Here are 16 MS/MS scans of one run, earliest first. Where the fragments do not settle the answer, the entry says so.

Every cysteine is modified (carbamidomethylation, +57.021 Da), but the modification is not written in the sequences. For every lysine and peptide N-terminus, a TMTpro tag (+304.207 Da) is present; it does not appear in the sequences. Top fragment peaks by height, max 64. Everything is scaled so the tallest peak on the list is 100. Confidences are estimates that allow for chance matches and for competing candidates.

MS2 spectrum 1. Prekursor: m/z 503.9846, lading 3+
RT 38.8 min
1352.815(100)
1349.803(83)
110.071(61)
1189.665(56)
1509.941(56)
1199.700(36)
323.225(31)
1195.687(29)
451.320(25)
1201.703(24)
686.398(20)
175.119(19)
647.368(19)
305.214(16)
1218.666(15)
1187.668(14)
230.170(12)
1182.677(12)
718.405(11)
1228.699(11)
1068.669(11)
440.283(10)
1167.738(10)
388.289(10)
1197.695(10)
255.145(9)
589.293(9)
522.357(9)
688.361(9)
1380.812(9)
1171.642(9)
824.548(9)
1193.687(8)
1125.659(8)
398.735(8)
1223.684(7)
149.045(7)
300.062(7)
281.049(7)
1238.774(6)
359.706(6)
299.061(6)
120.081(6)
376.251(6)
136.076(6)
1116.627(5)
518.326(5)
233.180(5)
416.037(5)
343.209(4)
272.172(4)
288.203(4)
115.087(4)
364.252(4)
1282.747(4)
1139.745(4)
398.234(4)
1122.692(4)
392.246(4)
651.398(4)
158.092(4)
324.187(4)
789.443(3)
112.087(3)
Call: SKPFVAPR, 90%
Error: -0.3 ppm
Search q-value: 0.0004
Protein: HEAT repeat containing 5B (Heatr5b, A0ABK0LGW6)
Precursor neutral mass: 1508.932 Da
Matched peaks: 175.119 y1, 272.172 y2, 343.209 y3, 686.398 y6, 392.246 b1, 824.548 b2, 1068.669 b4, 1167.738 b5, 1238.774 b6, 158.092 y1-NH3, 255.145 y2-NH3, 364.252 a1, 1139.745 a5, 1509.941 parent, 112.087 immonium R-NH3, 120.081 immonium F, 305.214 tag ion

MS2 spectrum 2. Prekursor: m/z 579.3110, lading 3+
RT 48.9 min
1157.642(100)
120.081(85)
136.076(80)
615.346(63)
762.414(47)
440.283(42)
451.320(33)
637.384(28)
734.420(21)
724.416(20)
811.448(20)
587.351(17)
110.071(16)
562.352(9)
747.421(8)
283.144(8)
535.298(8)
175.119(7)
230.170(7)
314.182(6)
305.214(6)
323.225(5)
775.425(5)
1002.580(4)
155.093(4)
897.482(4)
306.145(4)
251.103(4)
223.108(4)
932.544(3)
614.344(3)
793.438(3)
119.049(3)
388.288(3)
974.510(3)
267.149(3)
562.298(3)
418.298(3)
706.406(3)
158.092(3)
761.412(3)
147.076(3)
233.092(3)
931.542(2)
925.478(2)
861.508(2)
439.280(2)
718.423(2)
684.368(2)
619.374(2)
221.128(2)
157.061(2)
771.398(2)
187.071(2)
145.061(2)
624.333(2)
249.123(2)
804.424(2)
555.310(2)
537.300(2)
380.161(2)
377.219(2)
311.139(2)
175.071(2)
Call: YFFYSSGEK, 99%
Error: -0.1 ppm
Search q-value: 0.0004
Precursor neutral mass: 1734.911 Da
Matched peaks: 451.320 y1, 637.384 y3, 724.416 y4, 811.448 y5, 974.510 y6, 615.346 b2, 762.414 b3, 925.478 b4, 562.352 y2-H2O, 619.374 y3-H2O, 706.406 y4-H2O, 793.438 y5-H2O, 440.283 a1, 587.351 a2, 734.420 a3, 897.482 a4, 145.061 int(SG), 147.076 int(SS-CO), 157.061 int(SS-H2O), 175.071 int(SS), 187.071 int(GE), 223.108 int(YS-CO), 233.092 int(YS-H2O), 251.103 int(YS), 283.144 int(FY-CO), 311.139 int(FY), 120.081 immonium F, 136.076 immonium Y, 305.214 tag ion

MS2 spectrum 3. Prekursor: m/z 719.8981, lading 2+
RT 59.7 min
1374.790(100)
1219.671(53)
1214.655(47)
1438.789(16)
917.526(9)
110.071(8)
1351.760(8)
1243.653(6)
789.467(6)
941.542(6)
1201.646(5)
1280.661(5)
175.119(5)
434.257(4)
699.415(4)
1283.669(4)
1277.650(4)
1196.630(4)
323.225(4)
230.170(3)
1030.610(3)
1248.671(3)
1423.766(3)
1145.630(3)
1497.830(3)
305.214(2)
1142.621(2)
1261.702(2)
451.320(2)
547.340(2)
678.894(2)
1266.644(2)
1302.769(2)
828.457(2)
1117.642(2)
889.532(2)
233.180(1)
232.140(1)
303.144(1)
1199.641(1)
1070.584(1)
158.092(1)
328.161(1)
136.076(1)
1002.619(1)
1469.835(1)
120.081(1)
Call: ELELQISM(+15.99)R, 90%
Error: -0.4 ppm
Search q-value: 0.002
Protein: Protein RUFY3 (Rufy3, Q5FVJ0)
Precursor neutral mass: 1437.782 Da
Matched peaks: 175.119 y1, 434.257 b1, 547.340 b2, 789.467 b4, 917.526 b5, 1030.610 b6, 1117.642 b7, 158.092 y1-NH3, 699.415 y6-CH4SO, 828.457 y7-CH4SO, 941.542 y8-CH4SO, 889.532 a5, 1002.619 a6, 1438.789 parent, 305.214 tag ion

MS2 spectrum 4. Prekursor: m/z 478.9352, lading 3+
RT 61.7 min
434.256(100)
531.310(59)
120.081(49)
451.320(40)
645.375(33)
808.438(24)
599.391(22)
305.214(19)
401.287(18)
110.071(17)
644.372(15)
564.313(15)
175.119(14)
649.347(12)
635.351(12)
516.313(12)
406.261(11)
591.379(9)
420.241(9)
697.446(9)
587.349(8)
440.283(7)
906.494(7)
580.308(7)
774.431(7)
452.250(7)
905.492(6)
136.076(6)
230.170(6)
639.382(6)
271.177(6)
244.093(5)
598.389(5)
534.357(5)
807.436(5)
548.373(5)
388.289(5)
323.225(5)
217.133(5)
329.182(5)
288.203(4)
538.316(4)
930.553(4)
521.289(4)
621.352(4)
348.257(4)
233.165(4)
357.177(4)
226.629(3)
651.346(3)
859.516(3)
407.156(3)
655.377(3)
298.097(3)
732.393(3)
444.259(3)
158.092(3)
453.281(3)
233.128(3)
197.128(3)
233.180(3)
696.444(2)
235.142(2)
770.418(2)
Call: EPPYGADILR, 99%
Error: -0.1 ppm
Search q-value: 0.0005
Protein: Isoleucine--tRNA ligase, mitochondrial (Iars2, A0A0G2K261)
Precursor neutral mass: 1433.784 Da
Matched peaks: 175.119 y1, 288.203 y2, 401.287 y3, 516.313 y4, 587.349 y5, 644.372 y6, 807.436 y7, 434.256 b1, 531.310 b2, 158.092 y1-NH3, 271.177 y2-NH3, 406.261 a1, 244.093 int(GAD), 357.177 int(GADI), 407.156 int(YGAD), 136.076 immonium Y, 305.214 tag ion

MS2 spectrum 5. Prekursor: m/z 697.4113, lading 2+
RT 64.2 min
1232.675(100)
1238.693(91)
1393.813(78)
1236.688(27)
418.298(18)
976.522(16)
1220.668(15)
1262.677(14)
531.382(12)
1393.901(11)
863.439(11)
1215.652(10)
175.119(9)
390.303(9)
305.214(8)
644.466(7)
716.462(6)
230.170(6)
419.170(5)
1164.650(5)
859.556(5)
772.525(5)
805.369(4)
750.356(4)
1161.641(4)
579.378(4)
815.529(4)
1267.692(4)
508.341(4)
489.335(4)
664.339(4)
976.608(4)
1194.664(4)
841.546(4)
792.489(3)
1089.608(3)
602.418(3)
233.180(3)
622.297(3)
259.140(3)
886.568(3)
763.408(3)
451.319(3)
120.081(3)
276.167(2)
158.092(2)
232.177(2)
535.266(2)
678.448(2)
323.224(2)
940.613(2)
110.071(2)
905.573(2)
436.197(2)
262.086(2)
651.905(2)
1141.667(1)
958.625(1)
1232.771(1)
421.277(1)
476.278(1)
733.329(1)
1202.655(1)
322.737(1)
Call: LILQSVCTR, 99%
Error: -0.2 ppm
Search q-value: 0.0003
Protein: Integrin beta (Itgb8, A0ABK0L719)
Precursor neutral mass: 1392.808 Da
Matched peaks: 175.119 y1, 276.167 y2, 436.197 y3, 535.266 y4, 622.297 y5, 750.356 y6, 863.439 y7, 976.522 y8, 418.298 b1, 531.382 b2, 644.466 b3, 772.525 b4, 859.556 b5, 958.625 b6, 158.092 y1-NH3, 259.140 y2-NH3, 419.170 y3-NH3, 733.329 y6-NH3, 841.546 b5-H2O, 940.613 b6-H2O, 390.303 a1, 1393.813 parent, 305.214 tag ion
Probably co-isolated: IALNVAGK [z=2] - 451.319 y1, 489.335 b2, 508.341 y2, 579.378 y3, 602.418 b3, 678.448 y4, 716.462 b4, 792.489 y5, 815.529 b5, 886.568 b6, 905.573 y6, 976.608 y7

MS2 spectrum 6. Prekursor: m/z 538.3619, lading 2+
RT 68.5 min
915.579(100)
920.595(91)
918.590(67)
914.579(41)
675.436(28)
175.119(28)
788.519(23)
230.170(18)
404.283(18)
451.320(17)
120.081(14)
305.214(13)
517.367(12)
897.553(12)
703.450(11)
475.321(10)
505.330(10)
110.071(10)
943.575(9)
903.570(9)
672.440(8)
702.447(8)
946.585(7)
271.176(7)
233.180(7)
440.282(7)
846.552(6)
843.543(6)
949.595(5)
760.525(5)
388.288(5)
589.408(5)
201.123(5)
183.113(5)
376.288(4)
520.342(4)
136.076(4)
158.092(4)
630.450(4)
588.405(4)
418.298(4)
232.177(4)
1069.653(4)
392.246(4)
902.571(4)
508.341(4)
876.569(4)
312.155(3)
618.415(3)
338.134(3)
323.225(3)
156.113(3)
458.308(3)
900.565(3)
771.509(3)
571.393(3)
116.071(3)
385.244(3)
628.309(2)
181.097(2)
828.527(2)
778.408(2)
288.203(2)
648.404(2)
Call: VTLGLIR, 98%
Error: +0.6 ppm
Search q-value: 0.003
Precursor neutral mass: 1074.709 Da
Matched peaks: 175.119 y1, 288.203 y2, 458.308 y4, 571.393 y5, 672.440 y6, 404.283 b1, 505.330 b2, 618.415 b3, 675.436 b4, 788.519 b5, 158.092 y1-NH3, 271.176 y2-NH3, 376.288 a1, 760.525 a5, 305.214 tag ion

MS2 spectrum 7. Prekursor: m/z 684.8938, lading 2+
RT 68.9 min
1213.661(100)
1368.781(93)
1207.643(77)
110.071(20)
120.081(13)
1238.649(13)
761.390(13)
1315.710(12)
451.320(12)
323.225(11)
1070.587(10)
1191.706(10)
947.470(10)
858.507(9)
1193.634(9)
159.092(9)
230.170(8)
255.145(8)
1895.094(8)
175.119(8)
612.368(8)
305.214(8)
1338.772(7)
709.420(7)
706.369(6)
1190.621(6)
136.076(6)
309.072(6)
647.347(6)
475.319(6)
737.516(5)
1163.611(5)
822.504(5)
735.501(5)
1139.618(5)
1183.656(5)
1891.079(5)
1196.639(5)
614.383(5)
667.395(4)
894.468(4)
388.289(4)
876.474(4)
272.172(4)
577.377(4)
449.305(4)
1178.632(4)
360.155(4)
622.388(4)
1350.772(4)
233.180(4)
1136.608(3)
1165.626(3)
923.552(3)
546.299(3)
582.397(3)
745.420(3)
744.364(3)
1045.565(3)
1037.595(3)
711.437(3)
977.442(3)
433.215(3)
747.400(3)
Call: GLFSLTSSPR, 90%
Error: -0.2 ppm
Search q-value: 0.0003
Protein: Cell adhesion molecule 1 (Cadm1, A0A8I6GLS0)
Precursor neutral mass: 1367.773 Da
Matched peaks: 175.119 y1, 272.172 y2, 747.400 y7, 894.468 y8, 475.319 b2, 622.388 b3, 709.420 b4, 822.504 b5, 923.552 b6, 255.145 y2-NH3, 1368.781 parent, 120.081 immonium F, 305.214 tag ion
Probably co-isolated: GSQELGMSNVQELSLR [z=3] - 706.369 b4, 745.420 y6, 876.474 b6, 1045.565 y9

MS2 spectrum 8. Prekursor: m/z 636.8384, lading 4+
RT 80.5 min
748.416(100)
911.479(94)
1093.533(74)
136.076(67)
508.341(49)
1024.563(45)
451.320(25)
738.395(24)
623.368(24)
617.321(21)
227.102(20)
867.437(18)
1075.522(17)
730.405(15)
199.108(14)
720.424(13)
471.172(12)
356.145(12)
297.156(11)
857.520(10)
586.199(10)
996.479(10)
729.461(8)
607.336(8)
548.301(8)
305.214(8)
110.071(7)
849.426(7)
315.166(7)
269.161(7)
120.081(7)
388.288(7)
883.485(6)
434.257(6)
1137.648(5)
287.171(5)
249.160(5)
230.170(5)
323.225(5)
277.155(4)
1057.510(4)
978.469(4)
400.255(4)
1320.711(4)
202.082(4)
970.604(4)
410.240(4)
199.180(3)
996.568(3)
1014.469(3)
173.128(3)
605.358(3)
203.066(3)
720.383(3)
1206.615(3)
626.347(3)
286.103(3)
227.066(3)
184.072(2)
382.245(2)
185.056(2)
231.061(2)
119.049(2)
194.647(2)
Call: ENSIYLIGGSIPEEDDGK, 99%
Error: -0.3 ppm
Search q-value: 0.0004
Protein: Omega-amidase NIT2 (Nit2, Q497B0)
Precursor neutral mass: 2543.324 Da
Matched peaks: 451.320 y1, 508.341 y2, 623.368 y3, 738.395 y4, 867.437 y5, 996.479 y6, 1093.533 y7, 1206.615 y8, 434.257 b1, 548.301 b2, 748.416 b4, 911.479 b5, 1024.563 b6, 1137.648 b7, 605.358 y3-H2O, 720.383 y4-H2O, 849.426 y5-H2O, 978.469 y6-H2O, 1075.522 y7-H2O, 617.321 b3-H2O, 730.405 b4-H2O, 1320.711 b10-H2O, 607.336 a3, 720.424 a4, 883.485 a5, 996.568 a6, 184.072 int(NS-H2O), 199.108 int(PE-CO), 202.082 int(NS), 203.066 int(DD-CO), 227.102 int(PE), 231.061 int(DD), 249.160 int(IY-CO), 277.155 int(IY), 297.156 int(NSI-H2O), 315.166 int(NSI), 356.145 int(PEE), 471.172 int(PEED), 586.199 int(PEEDD), 136.076 immonium Y, 305.214 tag ion

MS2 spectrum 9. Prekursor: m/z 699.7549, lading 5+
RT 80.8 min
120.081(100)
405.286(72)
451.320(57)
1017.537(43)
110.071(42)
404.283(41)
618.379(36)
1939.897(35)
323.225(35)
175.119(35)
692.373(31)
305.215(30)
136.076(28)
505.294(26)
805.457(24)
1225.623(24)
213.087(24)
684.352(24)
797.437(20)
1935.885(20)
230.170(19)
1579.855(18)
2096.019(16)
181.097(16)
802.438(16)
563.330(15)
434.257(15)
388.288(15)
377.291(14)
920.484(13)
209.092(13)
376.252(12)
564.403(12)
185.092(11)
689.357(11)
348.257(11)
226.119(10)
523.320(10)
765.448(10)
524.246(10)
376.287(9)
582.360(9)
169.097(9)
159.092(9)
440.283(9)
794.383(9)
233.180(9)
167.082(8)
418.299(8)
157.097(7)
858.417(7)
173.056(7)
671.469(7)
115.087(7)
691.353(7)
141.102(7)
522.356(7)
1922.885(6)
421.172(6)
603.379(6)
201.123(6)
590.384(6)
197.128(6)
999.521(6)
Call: AFPAYYTSHVQEEQSEVEETIEATK, 60%
Precursor neutral mass: 3493.738 Da
Matched peaks: 451.320 y1, 376.252 b1, 523.320 b2, 1017.537 b6, 999.521 b6-H2O, 348.257 a1, 110.071 immonium H, 120.081 immonium F, 136.076 immonium Y, 305.215 tag ion

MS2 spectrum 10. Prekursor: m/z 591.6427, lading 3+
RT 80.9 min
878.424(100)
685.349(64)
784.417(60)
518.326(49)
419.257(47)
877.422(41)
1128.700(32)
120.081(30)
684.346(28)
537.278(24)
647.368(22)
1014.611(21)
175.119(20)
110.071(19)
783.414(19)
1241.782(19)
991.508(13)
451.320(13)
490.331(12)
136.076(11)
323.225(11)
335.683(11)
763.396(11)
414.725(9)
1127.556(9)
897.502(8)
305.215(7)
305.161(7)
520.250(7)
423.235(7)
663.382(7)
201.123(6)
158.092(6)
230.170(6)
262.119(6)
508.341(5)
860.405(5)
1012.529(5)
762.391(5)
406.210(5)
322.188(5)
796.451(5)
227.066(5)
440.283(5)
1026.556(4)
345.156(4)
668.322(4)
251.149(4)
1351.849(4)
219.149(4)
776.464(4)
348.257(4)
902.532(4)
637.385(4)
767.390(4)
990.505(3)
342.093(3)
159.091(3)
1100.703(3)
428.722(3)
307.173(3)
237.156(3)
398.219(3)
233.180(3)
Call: NVEDDIVFNTFR, 99%
Error: -0.2 ppm
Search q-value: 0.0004
Protein: Pro-MCH (Pmch, P14200)
Precursor neutral mass: 1771.906 Da
Matched peaks: 175.119 y1, 322.188 y2, 423.235 y3, 537.278 y4, 684.346 y5, 783.414 y6, 419.257 b1, 518.326 b2, 647.368 b3, 762.391 b4, 877.422 b5, 990.505 b6, 158.092 y1-NH3, 305.161 y2-NH3, 406.210 y3-NH3, 520.250 y4-NH3, 490.331 a2, 120.081 immonium F, 305.215 tag ion

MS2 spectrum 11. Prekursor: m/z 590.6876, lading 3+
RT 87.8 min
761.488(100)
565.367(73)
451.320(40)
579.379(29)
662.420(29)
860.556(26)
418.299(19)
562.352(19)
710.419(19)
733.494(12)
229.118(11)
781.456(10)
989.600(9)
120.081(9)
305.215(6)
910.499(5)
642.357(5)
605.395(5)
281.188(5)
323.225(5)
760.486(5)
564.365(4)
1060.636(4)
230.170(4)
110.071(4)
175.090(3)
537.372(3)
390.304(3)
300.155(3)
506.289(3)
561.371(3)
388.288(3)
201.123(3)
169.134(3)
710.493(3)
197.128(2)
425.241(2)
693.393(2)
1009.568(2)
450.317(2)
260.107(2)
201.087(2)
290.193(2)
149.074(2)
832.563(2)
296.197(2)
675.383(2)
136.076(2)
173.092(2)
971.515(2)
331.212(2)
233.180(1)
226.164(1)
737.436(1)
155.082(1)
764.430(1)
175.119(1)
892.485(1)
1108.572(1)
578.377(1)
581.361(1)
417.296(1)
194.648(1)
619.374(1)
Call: LFPVVEAMQK, 99%
Error: +0.2 ppm
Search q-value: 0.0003
Protein: Xyloside xylosyltransferase 1 (Xxylt1, D4ADL7)
Precursor neutral mass: 1769.041 Da
Matched peaks: 451.320 y1, 226.164 y1^2, 579.379 y2, 290.193 y2^2, 710.419 y3, 781.456 y4, 910.499 y5, 1009.568 y6, 418.299 b1, 565.367 b2, 662.420 b3, 761.488 b4, 860.556 b5, 989.600 b6, 1060.636 b7, 561.371 y2-H2O, 562.352 y2-NH3, 693.393 y3-NH3, 764.430 y4-NH3, 892.485 y5-H2O, 390.304 a1, 537.372 a2, 733.494 a4, 832.563 a5, 169.134 int(PV-CO), 173.092 int(EA-CO), 197.128 int(PV), 201.087 int(EA), 201.123 int(VE-CO), 229.118 int(VE), 260.107 int(MQ), 296.197 int(PVV), 300.155 int(VEA), 425.241 int(PVVE), 120.081 immonium F, 305.215 tag ion

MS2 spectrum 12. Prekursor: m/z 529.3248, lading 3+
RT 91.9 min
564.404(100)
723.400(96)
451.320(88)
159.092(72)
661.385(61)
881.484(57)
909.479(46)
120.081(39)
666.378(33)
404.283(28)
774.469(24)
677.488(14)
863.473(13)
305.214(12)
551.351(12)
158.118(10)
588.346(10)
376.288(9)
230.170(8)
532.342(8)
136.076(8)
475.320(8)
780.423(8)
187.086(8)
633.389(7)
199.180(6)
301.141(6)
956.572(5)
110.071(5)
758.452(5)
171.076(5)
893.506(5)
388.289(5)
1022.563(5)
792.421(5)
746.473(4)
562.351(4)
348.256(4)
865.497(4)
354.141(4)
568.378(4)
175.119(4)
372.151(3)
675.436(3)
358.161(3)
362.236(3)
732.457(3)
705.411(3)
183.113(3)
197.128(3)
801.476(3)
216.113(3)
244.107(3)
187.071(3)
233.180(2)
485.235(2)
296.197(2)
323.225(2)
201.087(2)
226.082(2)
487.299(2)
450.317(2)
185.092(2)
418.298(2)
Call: VFDGWILK, 99%
Error: +0.0 ppm
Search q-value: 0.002
Protein: Corticotropin-releasing factor-binding protein (Crhbp, P24388)
Precursor neutral mass: 1584.953 Da
Matched peaks: 451.320 y1, 564.404 y2, 677.488 y3, 404.283 b1, 551.351 b2, 666.378 b3, 723.400 b4, 909.479 b5, 1022.563 b6, 376.288 a1, 881.484 a5, 216.113 int(GW-CO), 244.107 int(GW), 120.081 immonium F, 159.092 immonium W, 305.214 tag ion

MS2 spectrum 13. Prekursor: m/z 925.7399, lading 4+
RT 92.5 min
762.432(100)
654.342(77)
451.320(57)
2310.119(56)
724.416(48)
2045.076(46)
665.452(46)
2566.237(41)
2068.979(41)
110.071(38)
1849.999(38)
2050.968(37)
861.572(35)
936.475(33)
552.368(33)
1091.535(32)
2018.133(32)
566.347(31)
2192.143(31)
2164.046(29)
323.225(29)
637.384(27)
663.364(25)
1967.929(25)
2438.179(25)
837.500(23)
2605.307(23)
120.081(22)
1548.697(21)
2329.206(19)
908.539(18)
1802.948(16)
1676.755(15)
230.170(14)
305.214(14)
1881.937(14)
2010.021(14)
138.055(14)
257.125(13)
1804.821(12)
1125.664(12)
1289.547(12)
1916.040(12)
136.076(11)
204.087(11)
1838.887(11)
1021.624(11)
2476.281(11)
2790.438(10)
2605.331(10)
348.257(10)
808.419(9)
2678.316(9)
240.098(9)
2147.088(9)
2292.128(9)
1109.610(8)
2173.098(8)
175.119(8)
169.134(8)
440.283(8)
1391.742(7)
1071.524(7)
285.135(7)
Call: SEAAVPPWVESHDEETIQQQILALSADK, 99%
Error: +0.4 ppm
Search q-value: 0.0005
Protein: Synapse-associated protein 1 (Syap1, A6K2N4)
Precursor neutral mass: 3698.930 Da
Matched peaks: 451.320 y1, 566.347 y2, 637.384 y3, 724.416 y4, 837.500 y5, 908.539 y6, 1021.624 y7, 663.364 b4, 762.432 b5, 1838.887 b14, 1967.929 b15, 2068.979 b16, 1091.535 b17^2, 2310.119 b18, 2438.179 b19, 2566.237 b20, 2050.968 b16-H2O, 2164.046 b17-H2O, 2292.128 b18-H2O, 257.125 int(QQ), 110.071 immonium H, 305.214 tag ion

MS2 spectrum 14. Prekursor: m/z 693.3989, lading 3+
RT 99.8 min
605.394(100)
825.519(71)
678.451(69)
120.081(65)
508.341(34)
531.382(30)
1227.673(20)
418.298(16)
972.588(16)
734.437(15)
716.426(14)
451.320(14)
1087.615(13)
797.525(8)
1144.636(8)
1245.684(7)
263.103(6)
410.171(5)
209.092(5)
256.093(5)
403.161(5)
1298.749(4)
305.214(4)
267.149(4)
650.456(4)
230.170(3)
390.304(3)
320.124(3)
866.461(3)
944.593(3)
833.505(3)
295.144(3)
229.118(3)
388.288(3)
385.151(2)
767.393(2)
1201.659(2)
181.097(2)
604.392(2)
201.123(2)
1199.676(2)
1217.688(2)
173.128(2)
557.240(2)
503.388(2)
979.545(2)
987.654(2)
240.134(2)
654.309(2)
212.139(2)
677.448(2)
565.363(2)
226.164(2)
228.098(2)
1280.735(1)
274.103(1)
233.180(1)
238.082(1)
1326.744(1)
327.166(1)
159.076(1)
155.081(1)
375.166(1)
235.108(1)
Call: LIFFFDGTVEPGK, 99%
Error: +0.2 ppm
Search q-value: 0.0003
Precursor neutral mass: 2077.175 Da
Matched peaks: 451.320 y1, 226.164 y1^2, 508.341 y2, 605.394 y3, 734.437 y4, 833.505 y5, 418.298 b1, 531.382 b2, 678.451 b3, 825.519 b4, 972.588 b5, 1087.615 b6, 1144.636 b7, 1245.684 b8, 716.426 y4-H2O, 1227.673 b8-H2O, 1326.744 b9-H2O, 390.304 a1, 503.388 a2, 650.456 a3, 797.525 a4, 944.593 a5, 1217.688 a8, 155.081 int(PG), 159.076 int(GT), 173.128 int(TV-CO), 201.123 int(TV), 229.118 int(VE), 235.108 int(FD-CO), 256.093 int(DGT-H2O), 263.103 int(FD), 267.149 int(FF-CO), 274.103 int(DGT), 295.144 int(FF), 320.124 int(FDG), 410.171 int(FFD), 557.240 int(FFFD), 120.081 immonium F, 305.214 tag ion

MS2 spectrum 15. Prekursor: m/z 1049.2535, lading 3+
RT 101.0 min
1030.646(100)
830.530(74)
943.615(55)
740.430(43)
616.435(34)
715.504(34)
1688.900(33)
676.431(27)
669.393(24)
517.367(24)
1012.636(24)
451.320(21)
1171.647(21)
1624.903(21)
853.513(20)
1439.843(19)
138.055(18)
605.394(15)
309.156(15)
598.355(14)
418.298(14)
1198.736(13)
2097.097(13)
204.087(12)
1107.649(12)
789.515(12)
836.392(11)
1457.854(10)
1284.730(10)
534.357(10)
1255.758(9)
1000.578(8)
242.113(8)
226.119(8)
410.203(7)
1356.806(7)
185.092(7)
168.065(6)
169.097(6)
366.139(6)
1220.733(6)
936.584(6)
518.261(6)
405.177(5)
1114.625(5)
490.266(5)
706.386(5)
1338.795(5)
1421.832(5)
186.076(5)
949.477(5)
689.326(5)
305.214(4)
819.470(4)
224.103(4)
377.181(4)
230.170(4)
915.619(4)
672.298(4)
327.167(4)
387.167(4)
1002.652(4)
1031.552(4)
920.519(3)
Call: LVVVDISPAGTTPGSYLGNFIAAM(+15.99)K, 99%
Error: -0.1 ppm
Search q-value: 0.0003
Precursor neutral mass: 3144.739 Da
Matched peaks: 451.320 y1, 598.355 y2, 669.393 y3, 740.430 y4, 853.513 y5, 1000.578 y6, 1114.625 y7, 1171.647 y8, 1284.730 y9, 1688.900 y13, 418.298 b1, 517.367 b2, 616.435 b3, 715.504 b4, 830.530 b5, 943.615 b6, 1030.646 b7, 1198.736 b9, 1255.758 b10, 1356.806 b11, 1457.854 b12, 534.357 y2-CH4SO, 605.394 y3-CH4SO, 676.431 y4-CH4SO, 789.515 y5-CH4SO, 936.584 y6-CH4SO, 1107.649 y8-CH4SO, 1220.733 y9-CH4SO, 1624.903 y13-CH4SO, 1012.636 b7-H2O, 1338.795 b11-H2O, 1439.843 b12-H2O, 915.619 a6, 1002.652 a7, 169.097 int(PA), 185.092 int(SP), 224.103 int(PGS-H2O), 226.119 int(PAG), 242.113 int(PGS), 327.167 int(PAGT), 405.177 int(PGSY), 518.261 int(PGSYL), 305.214 tag ion

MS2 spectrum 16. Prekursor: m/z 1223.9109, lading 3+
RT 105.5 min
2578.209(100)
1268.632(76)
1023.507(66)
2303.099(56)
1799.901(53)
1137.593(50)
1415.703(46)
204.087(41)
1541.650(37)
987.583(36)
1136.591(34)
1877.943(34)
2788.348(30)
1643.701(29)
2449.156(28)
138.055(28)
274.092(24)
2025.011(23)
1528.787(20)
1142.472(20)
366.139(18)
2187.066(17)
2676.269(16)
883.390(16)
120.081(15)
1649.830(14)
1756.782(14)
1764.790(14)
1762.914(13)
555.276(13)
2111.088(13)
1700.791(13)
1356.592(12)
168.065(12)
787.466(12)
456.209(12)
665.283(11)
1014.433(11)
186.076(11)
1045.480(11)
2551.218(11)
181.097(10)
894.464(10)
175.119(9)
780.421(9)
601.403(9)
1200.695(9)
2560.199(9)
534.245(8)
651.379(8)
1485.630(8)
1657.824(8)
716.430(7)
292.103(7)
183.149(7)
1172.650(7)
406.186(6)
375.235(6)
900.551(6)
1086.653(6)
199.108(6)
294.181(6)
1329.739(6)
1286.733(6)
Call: FAQENELMFLETSALTGENVEEAFMQCAR, 90%
Error: -0.4 ppm
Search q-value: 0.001
Protein: Ras-related protein Rab-4A (Rab4a, P05714)
Precursor neutral mass: 3668.711 Da
Matched peaks: 175.119 y1, 406.186 y3, 534.245 y4, 665.283 y5, 883.390 y7, 651.379 b3, 780.421 b4, 894.464 b5, 1023.507 b6, 1136.591 b7, 120.081 immonium F

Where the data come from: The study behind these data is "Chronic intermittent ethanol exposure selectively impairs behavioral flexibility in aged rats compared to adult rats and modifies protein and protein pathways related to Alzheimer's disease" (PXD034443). The sample material stems from Rattus norvegicus. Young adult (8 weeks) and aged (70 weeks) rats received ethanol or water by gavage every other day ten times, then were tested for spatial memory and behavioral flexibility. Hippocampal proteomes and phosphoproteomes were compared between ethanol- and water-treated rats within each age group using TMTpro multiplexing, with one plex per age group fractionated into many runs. Conditions of this sample: material: hippocampus; time: young adult (8 weeks old at start); tmt mix: ethanol gavage and water gavage rats; fraction: 19. Proteins were digested with trypsin. Spectrometer: Q Exactive HF.